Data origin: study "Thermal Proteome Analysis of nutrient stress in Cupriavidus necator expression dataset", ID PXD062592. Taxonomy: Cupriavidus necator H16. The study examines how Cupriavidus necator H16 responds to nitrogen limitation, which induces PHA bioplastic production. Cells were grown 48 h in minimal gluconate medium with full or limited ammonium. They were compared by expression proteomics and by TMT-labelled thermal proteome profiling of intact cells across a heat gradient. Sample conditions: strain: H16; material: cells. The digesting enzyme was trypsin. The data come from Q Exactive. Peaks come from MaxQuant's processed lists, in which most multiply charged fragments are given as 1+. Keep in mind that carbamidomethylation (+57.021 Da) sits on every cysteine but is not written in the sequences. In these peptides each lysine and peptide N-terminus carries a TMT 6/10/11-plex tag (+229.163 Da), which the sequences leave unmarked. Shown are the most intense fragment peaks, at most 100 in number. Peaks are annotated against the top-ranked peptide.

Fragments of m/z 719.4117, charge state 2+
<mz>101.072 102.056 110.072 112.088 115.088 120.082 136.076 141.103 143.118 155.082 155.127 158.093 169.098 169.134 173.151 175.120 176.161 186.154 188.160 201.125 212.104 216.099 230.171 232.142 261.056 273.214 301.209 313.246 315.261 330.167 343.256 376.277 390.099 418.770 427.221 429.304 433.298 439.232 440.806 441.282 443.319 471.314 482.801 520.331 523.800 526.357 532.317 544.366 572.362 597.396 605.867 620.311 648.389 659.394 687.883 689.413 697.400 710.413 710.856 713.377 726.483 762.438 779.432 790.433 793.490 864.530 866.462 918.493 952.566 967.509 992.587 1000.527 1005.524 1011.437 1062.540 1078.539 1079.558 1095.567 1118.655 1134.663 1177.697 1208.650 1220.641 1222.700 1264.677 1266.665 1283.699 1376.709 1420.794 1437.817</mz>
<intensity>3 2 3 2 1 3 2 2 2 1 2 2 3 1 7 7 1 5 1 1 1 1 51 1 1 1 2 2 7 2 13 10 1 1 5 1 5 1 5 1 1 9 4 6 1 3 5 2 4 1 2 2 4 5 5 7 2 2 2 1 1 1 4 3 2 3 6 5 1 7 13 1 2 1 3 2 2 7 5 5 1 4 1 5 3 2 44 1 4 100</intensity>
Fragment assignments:
376.277 y1
433.298 y2
520.331 y3
648.389 y4
779.432 y5
866.462 y6
967.509 y7
1095.567 y8
343.256 b1
471.314 b2
572.362 b3
659.394 b4
790.433 b5
918.493 b6
1005.524 b7
1062.540 b8
1078.539 y8-NH3
315.261 a1
443.319 a2
544.366 a3
762.438 a5
710.413 prec-H2O++
1437.817 prec
101.072 immonium Q
230.171 intact tag
Best hit: LQTSMQSGK, 99%
PTMs: only the fixed ones
Calculated monoisotopic mass: 1436.8063 Da
Matched intensity: 55%
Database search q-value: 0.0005
Stretches of unproven order: none